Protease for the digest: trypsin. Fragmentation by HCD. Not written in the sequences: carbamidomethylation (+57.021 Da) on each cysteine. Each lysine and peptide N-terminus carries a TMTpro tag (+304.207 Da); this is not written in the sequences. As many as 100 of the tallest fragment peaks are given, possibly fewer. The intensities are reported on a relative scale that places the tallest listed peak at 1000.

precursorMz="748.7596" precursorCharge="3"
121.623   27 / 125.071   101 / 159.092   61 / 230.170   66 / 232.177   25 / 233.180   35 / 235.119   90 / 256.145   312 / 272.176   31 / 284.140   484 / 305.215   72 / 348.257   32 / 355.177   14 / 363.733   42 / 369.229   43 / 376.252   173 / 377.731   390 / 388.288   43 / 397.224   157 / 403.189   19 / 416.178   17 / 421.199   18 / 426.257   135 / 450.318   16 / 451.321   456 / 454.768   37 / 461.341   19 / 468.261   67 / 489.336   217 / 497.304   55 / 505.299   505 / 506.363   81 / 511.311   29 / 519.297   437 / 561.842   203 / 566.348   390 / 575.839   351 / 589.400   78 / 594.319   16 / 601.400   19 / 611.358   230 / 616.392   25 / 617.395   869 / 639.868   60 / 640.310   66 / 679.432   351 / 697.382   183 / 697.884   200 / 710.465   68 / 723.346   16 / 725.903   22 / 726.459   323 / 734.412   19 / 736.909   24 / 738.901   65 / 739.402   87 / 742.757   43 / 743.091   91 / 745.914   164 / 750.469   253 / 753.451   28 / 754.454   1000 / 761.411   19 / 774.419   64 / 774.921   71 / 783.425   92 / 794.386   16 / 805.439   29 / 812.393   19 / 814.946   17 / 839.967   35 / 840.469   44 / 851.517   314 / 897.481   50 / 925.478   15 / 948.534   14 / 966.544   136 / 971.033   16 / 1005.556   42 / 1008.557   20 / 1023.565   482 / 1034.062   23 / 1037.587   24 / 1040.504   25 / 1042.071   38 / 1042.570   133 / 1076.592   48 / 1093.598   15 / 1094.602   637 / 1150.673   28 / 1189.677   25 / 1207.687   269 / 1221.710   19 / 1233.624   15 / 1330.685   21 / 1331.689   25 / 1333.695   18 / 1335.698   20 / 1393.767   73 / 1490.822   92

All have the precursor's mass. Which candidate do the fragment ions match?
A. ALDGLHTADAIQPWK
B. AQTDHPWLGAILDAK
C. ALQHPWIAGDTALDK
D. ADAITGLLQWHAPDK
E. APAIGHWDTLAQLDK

C, which is ALQHPWIAGDTALDK. b and y ions matched in the spectrum: 4 for A, 4 for B, 28 for C, 5 for D and 14 for E.

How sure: 99%
Peak assignments: 754.454 b(4) | 617.395 b(3) | 1094.602 y(8) | 284.140 int. PW | 1023.565 y(7) | 451.321 y(1) | 519.297 b(6)^2+ | 377.731 b(4)^2+ | 566.348 y(2) | 575.839 b(7)^2+ | 679.432 y(3) | 726.459 a(4) | 256.145 int. PW-28 | 1207.687 y(9) | 750.469 y(4) | 611.358 b(8)^2+ | 489.336 b(2) | 697.884 b(10)^2+ iso1 | 697.382 b(10)^2+ | 376.252 b(1) | 745.914 y(11)^2+ | 397.224 int. PWI | 966.544 y(6) | 426.257 b(5)^2+ | 1490.822 y(11) | 783.425 b(12)^2+ | 743.091 parent-17^3+ | 235.119 int. HP | 739.402 b(11)-18^2+ iso1 | 589.400 a(3) | 1393.767 b(10) | 305.215 intact tag | 774.921 b(12)-18^2+ iso1 | 468.261 int. PWIA | 640.310 int. PWIAGD | 738.901 b(11)-18^2+ | 774.419 b(12)-18^2+ | 159.092 W immonium | 639.868 b(9)^2+ | 897.481 b(14)^2+ | 1076.592 y(8)-18 | 840.469 b(13)^2+ iso1 | 742.757 parent-18^3+ | 1005.556 y(7)-18 | 839.967 b(13)^2+ | 348.257 a(1) | 805.439 y(12)-18^2+ | 1150.673 b(7) | 1189.677 y(9)-18 | 736.909 y(11)-18^2+ | 1037.587 b(6) | 461.341 a(2) | 1221.710 b(8) | 421.199 int. HPW | 948.534 y(6)-18